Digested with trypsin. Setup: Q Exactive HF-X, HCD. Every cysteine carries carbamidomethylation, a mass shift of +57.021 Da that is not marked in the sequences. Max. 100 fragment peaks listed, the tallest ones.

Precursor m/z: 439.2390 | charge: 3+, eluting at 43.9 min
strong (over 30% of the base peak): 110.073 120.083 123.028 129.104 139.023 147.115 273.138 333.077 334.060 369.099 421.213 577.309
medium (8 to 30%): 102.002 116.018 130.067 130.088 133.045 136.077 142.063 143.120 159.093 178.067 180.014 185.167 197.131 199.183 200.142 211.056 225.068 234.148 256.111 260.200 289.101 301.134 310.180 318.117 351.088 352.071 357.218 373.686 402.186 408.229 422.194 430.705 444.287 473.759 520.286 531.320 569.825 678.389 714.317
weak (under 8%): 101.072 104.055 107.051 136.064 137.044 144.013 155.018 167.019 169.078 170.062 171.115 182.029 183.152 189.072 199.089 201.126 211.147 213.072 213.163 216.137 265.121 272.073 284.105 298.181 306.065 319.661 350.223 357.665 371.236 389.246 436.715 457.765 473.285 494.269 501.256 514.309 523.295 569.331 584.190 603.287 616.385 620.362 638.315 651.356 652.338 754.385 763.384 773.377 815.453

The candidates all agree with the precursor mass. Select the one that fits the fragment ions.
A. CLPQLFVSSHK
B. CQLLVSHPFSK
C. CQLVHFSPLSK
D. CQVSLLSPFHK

C - CQLVHFSPLSK. b and y ion matches: 1 for A, 6 for B, 15 for C and 3 for D.

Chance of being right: 99%
Annotated peaks:
101.072 → imm(Q)
110.073 → imm(H)
120.083 → imm(F)
129.104 → y1-H2O
130.088 → y1-NH3
133.045 → a1
147.115 → y1
216.137 → y2-H2O
234.148 → y2
272.073 → b2-NH3
289.101 → b2
298.181 → internal-SPL
319.661 → b5 2+
350.223 → internal-LVH
402.186 → b3
408.229 → y7 2+
436.715 → b7 2+
444.287 → y4
457.765 → y8 2+
501.256 → b4
514.309 → y9 2+
531.320 → y5
569.331 → y10-H2O 2+
569.825 → y10-NH3 2+
638.315 → b5
678.389 → y6
815.453 → y7